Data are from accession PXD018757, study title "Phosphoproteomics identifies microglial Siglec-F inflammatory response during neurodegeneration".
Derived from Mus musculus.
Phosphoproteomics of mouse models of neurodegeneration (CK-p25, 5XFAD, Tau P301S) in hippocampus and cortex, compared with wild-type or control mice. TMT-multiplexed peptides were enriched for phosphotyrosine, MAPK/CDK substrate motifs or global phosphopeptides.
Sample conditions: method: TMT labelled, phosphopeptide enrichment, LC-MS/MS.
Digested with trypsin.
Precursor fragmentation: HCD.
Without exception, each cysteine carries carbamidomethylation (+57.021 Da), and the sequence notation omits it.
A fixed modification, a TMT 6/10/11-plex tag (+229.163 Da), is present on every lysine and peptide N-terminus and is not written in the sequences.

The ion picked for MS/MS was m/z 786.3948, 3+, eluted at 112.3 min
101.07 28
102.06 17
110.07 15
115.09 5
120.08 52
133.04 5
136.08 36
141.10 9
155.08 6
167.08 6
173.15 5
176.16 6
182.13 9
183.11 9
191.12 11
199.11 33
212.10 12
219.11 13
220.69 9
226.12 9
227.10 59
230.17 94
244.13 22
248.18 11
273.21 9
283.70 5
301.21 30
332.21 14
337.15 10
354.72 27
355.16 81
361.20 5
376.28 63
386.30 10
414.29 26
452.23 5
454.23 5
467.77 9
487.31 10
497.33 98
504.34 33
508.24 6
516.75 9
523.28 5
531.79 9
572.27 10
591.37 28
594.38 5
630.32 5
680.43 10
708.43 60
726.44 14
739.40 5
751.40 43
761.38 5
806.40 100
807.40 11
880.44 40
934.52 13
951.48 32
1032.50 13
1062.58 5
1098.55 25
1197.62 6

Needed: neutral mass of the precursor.
Applying (m/z − 1.00728) × 3 yields 2356.163 Da.

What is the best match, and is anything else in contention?
AIT(ph)PNPEQVFAECSQK (confidence 0.99)

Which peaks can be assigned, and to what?
b5: 806.40
b3-H3PO4: 497.33
whole tag: 230.17
int(PEQ): 355.16
y1: 376.28
b5-H3PO4: 708.43
int(PE): 227.10
imm(F): 120.08
y4: 751.40
y5: 880.44
int(PE-CO): 199.11
y2: 504.34
y6: 951.48
b1: 301.21
y3: 591.37
imm(Q): 101.07
b2: 414.29
y7: 1098.55
imm(E): 102.06
int(FA): 219.11
b7: 1032.50
b7-H3PO4: 934.52
int(PN): 212.10
int(FA-CO): 191.12
a2: 386.30
int(PEQ-H2O): 337.15
y2-NH3: 487.31
a1: 273.21
y8: 1197.62
int(PEQV): 454.23
b4-H3PO4: 594.38
b8-H3PO4: 1062.58
imm(C(cam)): 133.04

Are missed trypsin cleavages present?
There are none.

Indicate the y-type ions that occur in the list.
y1, y2, y3, y4, y5, y6, y7 and y8.

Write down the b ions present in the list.
b1, b2, b5 and b7.

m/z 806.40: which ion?
m/z 806.40 is b5: the first 5 residues (AITPN), charge 1+.